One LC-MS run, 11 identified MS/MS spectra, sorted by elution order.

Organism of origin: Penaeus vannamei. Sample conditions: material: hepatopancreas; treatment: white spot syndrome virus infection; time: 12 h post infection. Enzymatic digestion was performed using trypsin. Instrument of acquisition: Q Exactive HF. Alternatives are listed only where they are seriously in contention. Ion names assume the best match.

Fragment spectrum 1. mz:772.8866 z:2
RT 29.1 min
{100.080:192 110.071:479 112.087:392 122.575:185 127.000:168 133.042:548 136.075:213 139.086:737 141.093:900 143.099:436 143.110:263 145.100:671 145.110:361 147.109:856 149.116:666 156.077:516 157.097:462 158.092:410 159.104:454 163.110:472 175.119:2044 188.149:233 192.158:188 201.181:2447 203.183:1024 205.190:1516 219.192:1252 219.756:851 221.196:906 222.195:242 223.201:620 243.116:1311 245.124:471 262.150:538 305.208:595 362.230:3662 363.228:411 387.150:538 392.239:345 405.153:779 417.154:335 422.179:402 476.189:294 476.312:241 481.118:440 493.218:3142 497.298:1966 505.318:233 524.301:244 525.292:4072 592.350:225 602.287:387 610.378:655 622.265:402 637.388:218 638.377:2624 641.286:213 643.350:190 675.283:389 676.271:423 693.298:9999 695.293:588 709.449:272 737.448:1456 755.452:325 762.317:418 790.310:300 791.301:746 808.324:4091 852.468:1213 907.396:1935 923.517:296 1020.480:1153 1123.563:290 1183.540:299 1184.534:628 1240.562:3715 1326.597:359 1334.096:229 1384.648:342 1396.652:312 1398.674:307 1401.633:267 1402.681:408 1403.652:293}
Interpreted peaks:
175.119: y1
262.150: y2
422.179: y3
493.218: y4
622.265: y5
693.298: y6
808.324: y7
907.396: y8
1020.480: y9
1183.540: y10
362.230: b1
525.292: b2
638.377: b3
737.448: b4
852.468: b5
923.517: b6
158.092: y1-NH3
245.124: y2-NH3
405.153: y3-NH3
476.189: y4-NH3
675.283: y6-H2O
676.271: y6-NH3
790.310: y7-H2O
791.301: y7-NH3
497.298: a2
610.378: a3
709.449: a4
387.150: internal N[Deamidated]AEA
112.087: imm R-NH3
133.042: imm C(cam)
136.075: imm Y
Best hit: [iTRAQ8plex]-GYIVN[Deamidated]AEAC[Carbamidomethyl]SR
P(correct): 0.99

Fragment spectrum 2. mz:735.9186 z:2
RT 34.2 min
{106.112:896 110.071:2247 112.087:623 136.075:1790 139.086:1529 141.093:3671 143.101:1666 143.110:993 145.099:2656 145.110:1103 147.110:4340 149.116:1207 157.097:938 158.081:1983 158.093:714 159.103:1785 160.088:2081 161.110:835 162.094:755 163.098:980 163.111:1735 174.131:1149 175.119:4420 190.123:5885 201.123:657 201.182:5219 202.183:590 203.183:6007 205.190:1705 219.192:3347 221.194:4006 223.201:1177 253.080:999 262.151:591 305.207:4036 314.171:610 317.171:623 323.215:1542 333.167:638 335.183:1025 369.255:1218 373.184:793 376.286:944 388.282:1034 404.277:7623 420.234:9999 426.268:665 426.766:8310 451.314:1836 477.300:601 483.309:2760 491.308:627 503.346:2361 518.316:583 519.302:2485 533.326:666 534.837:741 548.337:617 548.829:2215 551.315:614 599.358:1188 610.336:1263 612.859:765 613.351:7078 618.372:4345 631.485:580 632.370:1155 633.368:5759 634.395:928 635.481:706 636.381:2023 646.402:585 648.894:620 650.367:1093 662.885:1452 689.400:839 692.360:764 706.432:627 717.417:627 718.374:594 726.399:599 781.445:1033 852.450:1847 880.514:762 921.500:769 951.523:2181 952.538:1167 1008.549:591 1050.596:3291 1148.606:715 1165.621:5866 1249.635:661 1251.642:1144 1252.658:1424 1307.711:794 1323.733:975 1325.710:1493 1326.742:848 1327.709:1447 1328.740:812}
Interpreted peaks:
175.119: y1
262.151: y2
689.400: y6
852.450: y7
951.523: y8
1050.596: y9
420.234: b1
519.302: b2
618.372: b3
781.445: b4
880.514: b5
158.093: y1-NH3
373.184: y3-NH3
491.308: a2
726.399: p-H2O^2+
112.087: imm R-NH3
136.075: imm Y
Best hit: [iTRAQ8plex]-DVVYVTVQSR isolated at M+1
P(correct): 0.99

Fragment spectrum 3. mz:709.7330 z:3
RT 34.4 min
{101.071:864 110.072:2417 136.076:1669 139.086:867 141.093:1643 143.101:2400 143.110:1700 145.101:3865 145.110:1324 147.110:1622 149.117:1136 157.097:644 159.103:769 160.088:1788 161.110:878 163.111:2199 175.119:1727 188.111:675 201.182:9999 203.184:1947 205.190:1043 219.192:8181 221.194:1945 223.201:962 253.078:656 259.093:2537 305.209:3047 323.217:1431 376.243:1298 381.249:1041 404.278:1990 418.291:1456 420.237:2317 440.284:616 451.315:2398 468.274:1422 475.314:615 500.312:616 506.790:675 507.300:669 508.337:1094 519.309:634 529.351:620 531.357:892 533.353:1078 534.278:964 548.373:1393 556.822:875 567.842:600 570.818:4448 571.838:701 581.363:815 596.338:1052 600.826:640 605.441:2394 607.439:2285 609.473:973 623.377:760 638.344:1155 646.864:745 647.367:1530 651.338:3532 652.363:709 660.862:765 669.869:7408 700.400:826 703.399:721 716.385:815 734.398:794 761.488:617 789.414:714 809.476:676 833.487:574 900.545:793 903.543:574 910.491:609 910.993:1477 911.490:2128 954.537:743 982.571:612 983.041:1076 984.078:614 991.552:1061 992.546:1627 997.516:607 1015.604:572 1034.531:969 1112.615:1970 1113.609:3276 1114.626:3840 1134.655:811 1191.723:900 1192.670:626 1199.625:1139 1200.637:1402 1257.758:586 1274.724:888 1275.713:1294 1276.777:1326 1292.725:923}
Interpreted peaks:
451.315: y1
548.373: y2
761.488: y4
381.249: y4^2+
519.309: y6^2+
1134.655: y7
567.842: y7^2+
596.338: y8^2+
1292.725: y9
646.864: y9^2+
420.237: b1
534.278: b2
647.367: b3
734.398: b4
991.552: b7
789.414: b12^2+
1274.724: y9-H2O
1275.713: y9-NH3
638.344: y9-NH3^2+
716.385: b4-H2O
703.399: p-NH3^3+
Best hit: [iTRAQ8plex]-DNLSVTGPFEGRPK[iTRAQ8plex] isolated at M+2
P(correct): 0.90

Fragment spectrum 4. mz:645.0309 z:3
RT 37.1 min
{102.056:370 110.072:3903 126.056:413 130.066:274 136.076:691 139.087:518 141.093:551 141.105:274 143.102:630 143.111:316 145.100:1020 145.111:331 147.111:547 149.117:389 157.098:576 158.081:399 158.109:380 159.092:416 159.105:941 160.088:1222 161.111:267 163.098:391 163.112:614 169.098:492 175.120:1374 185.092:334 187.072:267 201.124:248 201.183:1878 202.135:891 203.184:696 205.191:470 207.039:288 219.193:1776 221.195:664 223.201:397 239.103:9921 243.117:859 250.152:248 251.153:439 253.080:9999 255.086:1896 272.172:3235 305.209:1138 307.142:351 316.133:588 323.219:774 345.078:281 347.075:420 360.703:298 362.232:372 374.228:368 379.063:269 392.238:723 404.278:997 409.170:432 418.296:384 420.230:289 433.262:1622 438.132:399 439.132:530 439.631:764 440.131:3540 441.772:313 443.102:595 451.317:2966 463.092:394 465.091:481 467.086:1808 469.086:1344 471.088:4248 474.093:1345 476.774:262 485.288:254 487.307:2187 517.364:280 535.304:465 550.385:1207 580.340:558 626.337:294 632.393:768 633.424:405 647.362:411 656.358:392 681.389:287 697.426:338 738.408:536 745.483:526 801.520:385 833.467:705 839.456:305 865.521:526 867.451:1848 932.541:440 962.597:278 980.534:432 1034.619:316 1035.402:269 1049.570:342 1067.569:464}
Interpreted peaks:
451.317: y1
550.385: y2
697.426: y3
865.521: y5
433.262: y5^2+
476.774: y6^2+
362.232: b1
580.340: b3
681.389: b4
738.408: b5
867.451: b6
980.534: b7
1067.569: b8
633.424: y3-CH4SO
1049.570: b8-H2O
839.456: a6
102.056: imm E
Best hit: [iTRAQ8plex]-GAFTGEISPAM[Oxidation]VK[iTRAQ8plex] isolated at M+1
P(correct): 0.90

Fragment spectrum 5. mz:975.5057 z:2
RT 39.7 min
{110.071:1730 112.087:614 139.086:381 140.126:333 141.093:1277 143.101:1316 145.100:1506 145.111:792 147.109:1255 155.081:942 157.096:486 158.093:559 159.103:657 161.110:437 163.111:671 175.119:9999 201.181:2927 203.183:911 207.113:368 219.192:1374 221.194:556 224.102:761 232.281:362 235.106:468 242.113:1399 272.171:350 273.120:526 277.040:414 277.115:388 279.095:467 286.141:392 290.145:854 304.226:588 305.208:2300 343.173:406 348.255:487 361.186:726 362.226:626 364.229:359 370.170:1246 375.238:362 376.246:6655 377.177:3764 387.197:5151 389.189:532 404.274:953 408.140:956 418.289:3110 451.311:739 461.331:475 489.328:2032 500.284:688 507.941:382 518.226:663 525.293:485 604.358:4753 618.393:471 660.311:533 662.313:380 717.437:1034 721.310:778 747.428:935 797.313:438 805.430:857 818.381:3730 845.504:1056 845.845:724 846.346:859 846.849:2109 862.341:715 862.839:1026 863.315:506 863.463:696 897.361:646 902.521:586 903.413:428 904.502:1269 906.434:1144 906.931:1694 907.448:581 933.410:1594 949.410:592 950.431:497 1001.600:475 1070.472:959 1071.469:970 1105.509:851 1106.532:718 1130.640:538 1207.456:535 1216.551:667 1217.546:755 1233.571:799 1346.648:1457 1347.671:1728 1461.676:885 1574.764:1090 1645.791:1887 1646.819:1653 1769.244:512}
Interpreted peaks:
175.119: y1
290.145: y2
377.177: y3
721.310: y7
949.410: y9
1105.509: y11
1233.571: y12
1346.648: y13
1461.676: y14
1574.764: y15
376.246: b1
489.328: b2
604.358: b3
717.437: b4
845.504: b5
902.521: b6
1001.600: b7
1130.640: b8
158.093: y1-NH3
273.120: y2-NH3
1216.551: y12-NH3
348.255: a1
461.331: a2
286.141: internal GVE
112.087: imm R-NH3
1217.546: y12-NH3 isotope
Best hit: [iTRAQ8plex]-AIDIQGVEVGTADSDR
P(correct): 0.99

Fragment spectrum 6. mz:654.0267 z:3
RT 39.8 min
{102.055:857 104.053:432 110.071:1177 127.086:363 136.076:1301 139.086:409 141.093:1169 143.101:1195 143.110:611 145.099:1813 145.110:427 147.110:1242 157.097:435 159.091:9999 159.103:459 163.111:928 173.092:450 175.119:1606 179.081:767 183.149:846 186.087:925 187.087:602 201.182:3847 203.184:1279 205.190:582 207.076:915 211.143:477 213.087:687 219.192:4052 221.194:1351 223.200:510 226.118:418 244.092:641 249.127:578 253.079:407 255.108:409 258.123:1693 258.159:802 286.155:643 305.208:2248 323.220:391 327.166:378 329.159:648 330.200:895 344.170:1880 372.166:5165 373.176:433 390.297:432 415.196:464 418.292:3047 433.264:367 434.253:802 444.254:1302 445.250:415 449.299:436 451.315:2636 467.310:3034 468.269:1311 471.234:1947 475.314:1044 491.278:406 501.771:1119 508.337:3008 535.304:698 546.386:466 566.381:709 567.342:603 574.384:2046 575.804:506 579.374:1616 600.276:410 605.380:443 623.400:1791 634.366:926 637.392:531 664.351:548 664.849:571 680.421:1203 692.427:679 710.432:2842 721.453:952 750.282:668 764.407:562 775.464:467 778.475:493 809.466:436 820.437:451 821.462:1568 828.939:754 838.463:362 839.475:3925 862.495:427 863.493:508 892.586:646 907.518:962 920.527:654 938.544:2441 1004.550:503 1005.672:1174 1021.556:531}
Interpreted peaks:
451.315: y1
508.337: y2
579.374: y3
680.421: y4
809.466: y5
418.292: b1
475.314: b2
574.384: b3
721.453: b4
778.475: b5
907.518: b6
1021.556: b7
390.297: a1
546.386: a3
102.055: imm E
Best hit: [iTRAQ8plex]-IGVFGENEETAGK[iTRAQ8plex] isolated at M+1
P(correct): 0.99

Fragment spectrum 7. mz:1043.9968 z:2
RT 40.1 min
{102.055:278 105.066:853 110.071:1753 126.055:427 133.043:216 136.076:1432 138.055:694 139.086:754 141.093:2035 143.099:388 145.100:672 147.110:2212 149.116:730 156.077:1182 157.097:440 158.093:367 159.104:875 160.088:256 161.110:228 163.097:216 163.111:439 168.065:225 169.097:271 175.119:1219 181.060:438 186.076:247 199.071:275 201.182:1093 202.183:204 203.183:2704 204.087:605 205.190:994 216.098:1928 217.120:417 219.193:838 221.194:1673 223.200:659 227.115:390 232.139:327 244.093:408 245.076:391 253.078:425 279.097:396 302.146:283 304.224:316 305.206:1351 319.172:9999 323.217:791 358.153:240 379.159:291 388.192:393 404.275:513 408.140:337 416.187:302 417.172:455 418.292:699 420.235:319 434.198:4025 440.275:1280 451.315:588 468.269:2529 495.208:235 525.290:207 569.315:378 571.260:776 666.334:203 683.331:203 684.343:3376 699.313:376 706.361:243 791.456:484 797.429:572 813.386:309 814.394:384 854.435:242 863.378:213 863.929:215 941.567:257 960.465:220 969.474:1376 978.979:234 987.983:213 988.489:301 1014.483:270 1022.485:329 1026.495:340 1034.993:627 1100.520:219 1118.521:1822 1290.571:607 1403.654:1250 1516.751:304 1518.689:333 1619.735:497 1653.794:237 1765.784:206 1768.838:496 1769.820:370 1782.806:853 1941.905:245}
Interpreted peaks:
175.119: y1
232.139: y2
319.172: y3
434.198: y4
571.260: y5
813.386: y7
960.465: y8
1118.521: y10
1290.571: y12
1518.689: y14
1619.735: y15
468.269: b1
569.315: b2
684.343: b3
797.429: b4
969.474: b6
1026.495: b7
1403.654: b10
1516.751: b11
1653.794: b12
1768.838: b13
158.093: y1-NH3
302.146: y3-NH3
416.187: y4-H2O
417.172: y4-NH3
1100.520: y10-H2O
666.334: b3-H2O
440.275: a1
1034.993: p-H2O^2+
102.055: imm E
110.071: imm H
136.076: imm Y
Best hit: [iTRAQ8plex]-YTDLGDGTFELHN[Deamidated]SGR
P(correct): 0.99

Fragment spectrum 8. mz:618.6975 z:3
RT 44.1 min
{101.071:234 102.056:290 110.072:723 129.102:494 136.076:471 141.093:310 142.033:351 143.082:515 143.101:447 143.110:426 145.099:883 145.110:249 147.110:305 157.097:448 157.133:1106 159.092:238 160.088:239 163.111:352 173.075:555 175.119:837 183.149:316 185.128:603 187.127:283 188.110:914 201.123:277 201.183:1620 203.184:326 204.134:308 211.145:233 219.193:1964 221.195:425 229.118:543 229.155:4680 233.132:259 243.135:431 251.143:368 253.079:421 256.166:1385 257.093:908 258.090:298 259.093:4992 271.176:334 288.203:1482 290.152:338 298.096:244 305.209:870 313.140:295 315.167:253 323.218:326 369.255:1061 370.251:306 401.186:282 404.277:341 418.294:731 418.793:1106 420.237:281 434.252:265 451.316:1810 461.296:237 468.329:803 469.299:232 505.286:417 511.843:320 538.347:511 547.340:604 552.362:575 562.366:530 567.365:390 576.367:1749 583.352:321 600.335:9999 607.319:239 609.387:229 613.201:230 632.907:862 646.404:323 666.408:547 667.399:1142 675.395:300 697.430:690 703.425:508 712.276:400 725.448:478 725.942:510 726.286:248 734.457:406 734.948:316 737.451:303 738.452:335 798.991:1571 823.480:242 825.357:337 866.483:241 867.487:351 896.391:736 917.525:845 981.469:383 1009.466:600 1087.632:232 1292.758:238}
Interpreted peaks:
451.316: y1
552.362: y2
667.399: y3
823.480: y5
418.294: b1
547.340: b2
646.404: b3
703.425: b4
917.525: b6
1087.632: b8
102.056: imm E
305.209: cleaved tag
Best hit: [iTRAQ8plex]-LEVGVDIGVDTK[iTRAQ8plex] isolated at M+1
P(correct): 0.90

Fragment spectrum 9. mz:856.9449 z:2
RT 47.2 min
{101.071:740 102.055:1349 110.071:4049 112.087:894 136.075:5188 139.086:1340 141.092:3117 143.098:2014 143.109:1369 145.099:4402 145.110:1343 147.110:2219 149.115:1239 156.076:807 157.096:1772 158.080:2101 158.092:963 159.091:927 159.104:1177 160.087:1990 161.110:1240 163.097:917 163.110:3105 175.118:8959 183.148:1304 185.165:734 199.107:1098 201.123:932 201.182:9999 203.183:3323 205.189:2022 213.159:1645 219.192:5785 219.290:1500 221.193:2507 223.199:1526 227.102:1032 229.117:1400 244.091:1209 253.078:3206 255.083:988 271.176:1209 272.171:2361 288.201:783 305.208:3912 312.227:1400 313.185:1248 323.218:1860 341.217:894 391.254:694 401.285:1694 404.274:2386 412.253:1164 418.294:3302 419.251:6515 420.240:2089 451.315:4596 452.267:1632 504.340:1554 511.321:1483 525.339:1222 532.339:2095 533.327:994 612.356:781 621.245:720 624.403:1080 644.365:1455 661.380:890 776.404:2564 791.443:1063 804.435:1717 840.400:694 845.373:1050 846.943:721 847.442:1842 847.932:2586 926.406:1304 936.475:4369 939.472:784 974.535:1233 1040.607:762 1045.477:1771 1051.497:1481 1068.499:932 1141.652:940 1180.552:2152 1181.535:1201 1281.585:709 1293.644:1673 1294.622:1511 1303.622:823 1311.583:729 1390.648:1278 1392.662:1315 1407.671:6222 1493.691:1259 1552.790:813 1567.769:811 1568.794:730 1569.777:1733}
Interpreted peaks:
175.118: y1
288.201: y2
401.285: y3
644.365: y5
936.475: y7
1051.497: y8
1180.552: y9
1293.644: y10
419.251: b1
532.339: b2
661.380: b3
776.404: b4
939.472: b5
1068.499: b6
1311.583: b8
158.092: y1-NH3
271.176: y2-NH3
1407.671: b9-NH3
391.254: a1
504.340: a2
847.442: p-H2O^2+
847.932: p-NH3^2+
102.055: imm E
112.087: imm R-NH3
136.075: imm Y
Best hit: [iTRAQ8plex]-NIEDYENELLR isolated at M+1
P(correct): 0.99

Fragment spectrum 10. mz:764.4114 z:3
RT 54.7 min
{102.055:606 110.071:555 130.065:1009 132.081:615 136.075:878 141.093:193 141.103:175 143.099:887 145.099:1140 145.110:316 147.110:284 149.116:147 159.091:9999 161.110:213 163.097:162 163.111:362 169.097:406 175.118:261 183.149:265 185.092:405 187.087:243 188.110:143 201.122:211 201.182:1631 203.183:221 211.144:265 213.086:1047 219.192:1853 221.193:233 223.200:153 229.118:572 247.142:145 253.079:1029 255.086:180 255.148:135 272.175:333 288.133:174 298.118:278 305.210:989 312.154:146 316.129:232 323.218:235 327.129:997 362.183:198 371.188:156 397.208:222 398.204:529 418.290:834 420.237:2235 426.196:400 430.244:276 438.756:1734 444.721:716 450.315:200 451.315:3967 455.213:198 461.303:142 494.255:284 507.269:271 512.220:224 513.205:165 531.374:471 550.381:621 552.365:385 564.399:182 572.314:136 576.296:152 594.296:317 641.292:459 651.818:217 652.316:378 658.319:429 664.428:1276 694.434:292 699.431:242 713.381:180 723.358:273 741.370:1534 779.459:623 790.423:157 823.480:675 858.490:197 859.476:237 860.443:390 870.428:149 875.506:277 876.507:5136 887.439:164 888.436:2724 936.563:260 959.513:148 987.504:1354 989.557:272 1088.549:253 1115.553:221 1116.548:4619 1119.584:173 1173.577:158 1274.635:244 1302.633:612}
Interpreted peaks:
451.315: y1
550.381: y2
664.428: y3
779.459: y4
876.507: y5
438.756: y5^2+
420.237: b1
507.269: b2
594.296: b3
741.370: b4
888.436: b5
987.504: b6
1116.548: b7
1302.633: b8
859.476: y5-NH3
430.244: y5-NH3^2+
576.296: b3-H2O
723.358: b4-H2O
870.428: b5-H2O
860.443: a5
959.513: a6
1088.549: a7
1274.635: a8
183.149: internal IP-CO
185.092: internal PN[Deamidated]-CO
201.122: internal VE-CO
211.144: internal IP
213.086: internal PN[Deamidated]
229.118: internal VE
247.142: internal FV
288.133: internal EW-CO
298.118: internal EW-H2O
316.129: internal EW
327.129: internal PN[Deamidated]N
426.196: internal PN[Deamidated]NV
102.055: imm E
159.091: imm W
305.210: cleaved tag
Best hit: [iTRAQ8plex]-N[Deamidated]SSFFVEWIPN[Deamidated]NVK[iTRAQ8plex]
P(correct): 0.98

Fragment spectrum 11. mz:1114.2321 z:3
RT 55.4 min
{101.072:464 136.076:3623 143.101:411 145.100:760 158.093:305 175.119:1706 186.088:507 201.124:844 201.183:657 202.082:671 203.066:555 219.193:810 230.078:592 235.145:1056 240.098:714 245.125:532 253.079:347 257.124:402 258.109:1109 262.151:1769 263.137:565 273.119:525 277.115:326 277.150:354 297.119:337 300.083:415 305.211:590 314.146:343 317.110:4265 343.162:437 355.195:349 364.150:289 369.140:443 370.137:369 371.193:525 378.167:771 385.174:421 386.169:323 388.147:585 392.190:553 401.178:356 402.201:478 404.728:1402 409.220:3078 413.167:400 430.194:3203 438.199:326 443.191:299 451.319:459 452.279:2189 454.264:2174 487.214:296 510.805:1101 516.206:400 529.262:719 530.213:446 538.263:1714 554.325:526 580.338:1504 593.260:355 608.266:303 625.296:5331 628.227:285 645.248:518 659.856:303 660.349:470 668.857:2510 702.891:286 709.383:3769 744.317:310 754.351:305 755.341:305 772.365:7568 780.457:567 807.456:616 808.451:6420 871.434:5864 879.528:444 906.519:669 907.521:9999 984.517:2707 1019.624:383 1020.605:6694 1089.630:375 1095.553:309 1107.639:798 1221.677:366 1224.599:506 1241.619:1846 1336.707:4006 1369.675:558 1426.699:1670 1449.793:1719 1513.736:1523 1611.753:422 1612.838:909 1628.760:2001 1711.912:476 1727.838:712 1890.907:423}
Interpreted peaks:
175.119: y1
262.151: y2
409.220: y3
538.263: y4
625.296: y5
772.365: y6
871.434: y7
984.517: y8
1241.619: y10
1369.675: y11
1426.699: y12
1513.736: y13
1628.760: y14
1727.838: y15
1890.907: y16
452.279: b1
580.338: b2
709.383: b3
808.451: b4
907.521: b5
1020.605: b6
1107.639: b7
1221.677: b8
1336.707: b9
1449.793: b10
1711.912: b12
158.093: y1-NH3
245.125: y2-NH3
392.190: y3-NH3
608.266: y5-NH3
754.351: y6-H2O
755.341: y6-NH3
1095.553: y9-H2O
1224.599: y10-NH3
1089.630: b7-H2O
780.457: a4
879.528: a5
186.088: internal GQ
201.124: internal IS
202.082: internal SN
203.066: internal DS
230.078: internal ND
235.145: internal YV-CO
240.098: internal QE-H2O
257.124: internal QQ
258.109: internal QE
263.137: internal YV
273.119: internal SGQ
314.146: internal GQQ
317.110: internal SND
343.162: internal NDI
364.150: internal FSE
371.193: internal QEI
378.167: internal YVD
386.169: internal QQE
388.147: internal DSGQ
401.178: internal SGQQ
430.194: internal ISND
443.191: internal GQQE
101.072: imm Q
136.076: imm Y
305.211: cleaved tag
Best hit: [iTRAQ8plex]-FQEVVISNDIYVDSGQQEIVFSEFSR isolated at M+1
P(correct): 0.99